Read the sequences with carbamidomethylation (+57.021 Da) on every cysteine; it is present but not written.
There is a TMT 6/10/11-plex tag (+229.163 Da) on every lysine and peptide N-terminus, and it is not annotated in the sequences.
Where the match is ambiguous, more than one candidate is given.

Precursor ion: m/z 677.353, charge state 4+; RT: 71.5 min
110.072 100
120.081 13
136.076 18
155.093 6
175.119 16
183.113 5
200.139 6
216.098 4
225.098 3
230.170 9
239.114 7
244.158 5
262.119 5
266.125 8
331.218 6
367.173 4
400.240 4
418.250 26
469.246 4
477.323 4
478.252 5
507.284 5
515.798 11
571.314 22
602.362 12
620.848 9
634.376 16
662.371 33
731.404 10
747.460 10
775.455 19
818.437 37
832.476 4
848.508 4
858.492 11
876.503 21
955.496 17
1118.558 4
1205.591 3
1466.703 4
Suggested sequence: TSPFLTHQVFNSYHSETNIVR
Estimated confidence: confident, 99%
Other possibilities: none
Modified residues: only the fixed ones
Elemental formula: C119[13C]4H185N32[15N]O36
Monoisotopic mass: 2705.3765 Da
Explained intensity: 92%
Bonds covered: 15 of 20
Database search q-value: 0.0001
Protein's organism: Homo sapiens
Stretches of unproven order: P3-F4, F10-N11, T17-V20
Peak identities: 110.072 (Imm-H), 120.081 (Imm-F), 136.076 (Imm-Y), 175.119 (y1), 216.098 (int. TN), 225.098 (int. HS), 230.170 (whole tag), 239.114 (int. TH), 262.119 (int. FN), 266.125 (int. HQ), 331.218 (b1), 367.173 (int. THQ), 400.240 (b2-H2O), 418.250 (b2), 469.246 (y8-H2O++), 478.252 (y8++), 507.284 (b7++), 571.314 (b8++), 602.362 (y5), 620.848 (b9++), 634.376 (a4), 662.371 (b4), 731.404 (y6), 747.460 (a5), 775.455 (b5), 818.437 (y7), 848.508 (a6), 858.492 (b6-H2O), 876.503 (b6), 955.496 (y8), 1118.558 (y9), 1205.591 (y10), 1466.703 (y12)

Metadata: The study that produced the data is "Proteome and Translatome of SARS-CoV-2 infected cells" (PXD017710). Taxonomy: Homo sapiens. Sample conditions: run type: fraction series; material: cells; fraction: 8. Protein cleavage by trypsin. These are HCD spectra acquired on Q Exactive HF.